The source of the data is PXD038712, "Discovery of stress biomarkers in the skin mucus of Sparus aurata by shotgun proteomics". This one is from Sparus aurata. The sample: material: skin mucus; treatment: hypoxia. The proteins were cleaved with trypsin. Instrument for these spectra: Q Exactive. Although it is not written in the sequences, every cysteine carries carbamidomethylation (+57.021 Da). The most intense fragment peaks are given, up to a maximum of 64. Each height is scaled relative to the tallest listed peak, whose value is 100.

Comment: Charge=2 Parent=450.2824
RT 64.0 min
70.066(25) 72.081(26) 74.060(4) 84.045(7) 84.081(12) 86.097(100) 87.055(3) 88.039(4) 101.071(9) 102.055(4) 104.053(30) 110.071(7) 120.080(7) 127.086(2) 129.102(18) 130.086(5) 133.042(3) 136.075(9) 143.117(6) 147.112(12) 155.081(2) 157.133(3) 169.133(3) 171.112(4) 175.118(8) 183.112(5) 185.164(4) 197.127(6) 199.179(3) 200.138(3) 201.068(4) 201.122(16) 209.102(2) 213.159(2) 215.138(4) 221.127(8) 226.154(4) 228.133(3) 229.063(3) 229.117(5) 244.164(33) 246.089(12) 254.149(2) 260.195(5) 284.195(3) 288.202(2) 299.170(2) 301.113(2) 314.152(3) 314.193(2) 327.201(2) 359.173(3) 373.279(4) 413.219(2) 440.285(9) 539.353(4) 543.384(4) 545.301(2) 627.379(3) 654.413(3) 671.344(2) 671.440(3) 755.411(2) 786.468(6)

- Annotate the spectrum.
  147.11 y(1) +K, 260.20 y(2) +L, 373.28 y(3) +L, 543.38 y(5) +GI, 671.44 y(6) +Q, 786.47 y(7) +D, 229.12 b(2) +LD, 129.10 y(1)-H2O, 130.09 y(1)-NH3, 654.41 y(6)-NH3, 201.12 a(2), 284.20 int. GIL, 299.17 int. QGI, 301.11 int. DQG, 84.05 imm Q-NH3, 84.08 imm K-NH3, 86.10 imm L/I, 88.04 imm D, 101.07 imm Q

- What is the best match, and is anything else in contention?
  1) LDQGILLK (0.99)

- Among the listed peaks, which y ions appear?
  y1, y2, y3, y5, y6 and y7.

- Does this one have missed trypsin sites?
  There are none.

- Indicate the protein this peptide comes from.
  Hexokinase-2 (hk2, A0A671Y8X4), residues 613 to 620.

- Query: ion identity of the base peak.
  That's imm L/I at m/z 86.097, in other words the immonium ion of leucine or isoleucine.